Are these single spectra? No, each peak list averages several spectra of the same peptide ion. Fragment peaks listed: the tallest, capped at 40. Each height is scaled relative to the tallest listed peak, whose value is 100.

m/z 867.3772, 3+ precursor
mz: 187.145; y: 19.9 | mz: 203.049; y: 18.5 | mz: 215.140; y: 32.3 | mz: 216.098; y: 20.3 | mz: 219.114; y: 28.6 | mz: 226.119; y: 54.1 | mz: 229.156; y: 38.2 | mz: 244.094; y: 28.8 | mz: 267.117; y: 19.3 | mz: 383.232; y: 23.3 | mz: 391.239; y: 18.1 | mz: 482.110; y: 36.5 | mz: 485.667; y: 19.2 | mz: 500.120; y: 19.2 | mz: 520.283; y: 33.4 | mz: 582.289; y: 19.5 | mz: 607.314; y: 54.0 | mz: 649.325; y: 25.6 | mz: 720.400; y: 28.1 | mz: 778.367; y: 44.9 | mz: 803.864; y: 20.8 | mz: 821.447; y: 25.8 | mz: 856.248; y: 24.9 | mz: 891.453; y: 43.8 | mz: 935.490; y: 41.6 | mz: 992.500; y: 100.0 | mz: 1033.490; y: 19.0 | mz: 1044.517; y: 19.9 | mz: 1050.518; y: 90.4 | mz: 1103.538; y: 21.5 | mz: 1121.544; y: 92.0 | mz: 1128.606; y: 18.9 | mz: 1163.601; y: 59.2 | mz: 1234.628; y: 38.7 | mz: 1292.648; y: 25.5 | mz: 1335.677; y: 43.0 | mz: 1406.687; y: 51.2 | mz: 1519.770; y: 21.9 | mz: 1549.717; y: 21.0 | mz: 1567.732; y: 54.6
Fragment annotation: 391.239 [y3], 520.283 [y4], 582.289 [internal PQLNE], 607.314 [y5], 720.400 [y6], 821.447 [y7], 856.248 [b5], 935.490 [y8], 1033.490 [y9-NH3], 1050.518 [y9], 1163.601 [y10], 1292.648 [y11], 1406.687 [y12], 1519.770 [y13]
Sequence: MMC[+305.0682]ANPQLNELDNTISEMLK
Posterior probability: 99%
PTMs: glutathionylation on C3
Elemental formula: C104H174N28O39S5
Matched intensity: 36%
Backbone bonds with an ion: 12 of 19
Protein: Heat shock protein HslJ (hslJ, P52644)
Protein's organism: Escherichia coli

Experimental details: In terms of species, the sample is from Escherichia coli. Peptide fragmentation: HCD.